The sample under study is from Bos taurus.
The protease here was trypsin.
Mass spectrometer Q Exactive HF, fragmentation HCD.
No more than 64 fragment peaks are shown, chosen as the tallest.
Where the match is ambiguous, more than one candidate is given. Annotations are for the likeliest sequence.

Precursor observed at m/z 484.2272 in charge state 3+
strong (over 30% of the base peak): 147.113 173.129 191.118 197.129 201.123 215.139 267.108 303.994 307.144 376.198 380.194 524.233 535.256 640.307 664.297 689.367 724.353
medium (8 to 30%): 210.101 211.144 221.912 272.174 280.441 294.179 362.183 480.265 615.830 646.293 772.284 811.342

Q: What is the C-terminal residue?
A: K (lysine).

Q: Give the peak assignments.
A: [(147.113, "y1+"), (307.144, "y2+"), (535.256, "y4+"), (664.297, "y5+"), (267.108, "b2+"), (380.194, "b3+"), (640.307, "b5+"), (646.293, "y5-H2O+"), (362.183, "b3-H2O+"), (211.144, "int. IP")]

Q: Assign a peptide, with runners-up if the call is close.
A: EHIPYFEDIC(cam)K, 99%

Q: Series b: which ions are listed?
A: b2, b3 and b5.

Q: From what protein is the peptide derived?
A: Serine incorporator 5 (SERINC5, F1N5T9), residues 62 to 72.